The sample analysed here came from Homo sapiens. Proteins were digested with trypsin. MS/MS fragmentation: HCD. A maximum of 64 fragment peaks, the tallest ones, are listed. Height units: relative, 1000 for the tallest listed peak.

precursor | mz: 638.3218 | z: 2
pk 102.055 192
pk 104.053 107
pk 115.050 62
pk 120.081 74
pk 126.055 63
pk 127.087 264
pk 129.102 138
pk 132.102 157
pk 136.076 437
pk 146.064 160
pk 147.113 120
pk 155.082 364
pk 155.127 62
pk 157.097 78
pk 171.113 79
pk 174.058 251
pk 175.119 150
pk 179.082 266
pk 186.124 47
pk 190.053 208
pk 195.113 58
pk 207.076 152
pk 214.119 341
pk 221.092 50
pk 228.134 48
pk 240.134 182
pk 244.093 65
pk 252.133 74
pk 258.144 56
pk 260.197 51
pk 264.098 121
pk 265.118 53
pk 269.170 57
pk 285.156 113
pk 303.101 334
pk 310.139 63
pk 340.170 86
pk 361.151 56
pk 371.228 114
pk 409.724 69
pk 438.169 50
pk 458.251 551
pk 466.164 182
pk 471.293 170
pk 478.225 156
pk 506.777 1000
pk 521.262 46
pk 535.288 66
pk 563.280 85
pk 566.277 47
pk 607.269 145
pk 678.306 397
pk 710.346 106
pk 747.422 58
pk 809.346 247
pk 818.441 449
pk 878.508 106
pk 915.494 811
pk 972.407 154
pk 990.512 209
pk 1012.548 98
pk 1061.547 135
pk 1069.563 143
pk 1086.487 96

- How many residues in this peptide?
  The peptide has 11 residues.

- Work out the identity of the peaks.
  147.113 y1 +K
260.197 y2 +L
471.293 y4 +PN
818.441 y7 +PSY
409.724 y7²⁺
915.494 y8 +P
458.251 y8²⁺
1012.548 y9 +P
506.777 y9²⁺
1069.563 y10 +G
535.288 y10²⁺
207.076 b1 +(carb)-Y
264.098 b2 +G
361.151 b3 +P
129.102 y1-H2O
179.082 a1
127.087 internal GP-CO
155.082 internal GP
195.113 internal PP
228.134 internal NL
252.133 internal GPP
136.076 Imm-Y

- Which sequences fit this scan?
  (carb)-YGPPPSYPNLK
Chance of being right: 99%
Other candidates: none

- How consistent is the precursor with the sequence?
  The computed m/z is 638.3220; the error is therefore -0.4 ppm.